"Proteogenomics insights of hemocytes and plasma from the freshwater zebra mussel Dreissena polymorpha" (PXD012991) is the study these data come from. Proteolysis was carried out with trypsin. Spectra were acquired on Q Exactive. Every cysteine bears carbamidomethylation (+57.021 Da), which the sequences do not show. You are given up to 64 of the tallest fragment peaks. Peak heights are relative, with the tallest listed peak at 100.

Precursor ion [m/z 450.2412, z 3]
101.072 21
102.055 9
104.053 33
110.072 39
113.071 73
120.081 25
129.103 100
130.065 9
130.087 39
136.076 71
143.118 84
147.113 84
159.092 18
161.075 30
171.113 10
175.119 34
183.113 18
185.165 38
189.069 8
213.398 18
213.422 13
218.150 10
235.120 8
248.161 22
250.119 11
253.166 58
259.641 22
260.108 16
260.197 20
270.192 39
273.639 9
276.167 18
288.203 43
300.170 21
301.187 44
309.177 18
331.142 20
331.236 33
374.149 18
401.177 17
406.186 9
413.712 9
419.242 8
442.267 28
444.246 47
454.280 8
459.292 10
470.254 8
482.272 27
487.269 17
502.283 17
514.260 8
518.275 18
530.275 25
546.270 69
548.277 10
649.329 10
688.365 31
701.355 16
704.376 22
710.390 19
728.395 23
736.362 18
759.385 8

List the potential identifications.
1) LRM[Oxidation]EVNMQALK, 0.99

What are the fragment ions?
147.113 y1 +K | 260.197 y2 +L | 331.236 y3 +A | 459.292 y4 +Q | 704.376 y6 +NM | 270.192 b2 +LR | 546.270 b4 +M[Oxidation]E | 273.639 b4^2 | 759.385 b6 +VN | 129.103 y1-H2O | 130.087 y1-NH3 | 442.267 y4-NH3 | 253.166 b2-NH3 | 482.272 b4-CH4SO | 518.275 a4 | 331.142 int MQA | 374.149 int NMQ | 101.072 immonium Q | 102.055 immonium E | 104.053 immonium M

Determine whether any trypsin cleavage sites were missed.
Cleavage was missed after R2, for a total of 1.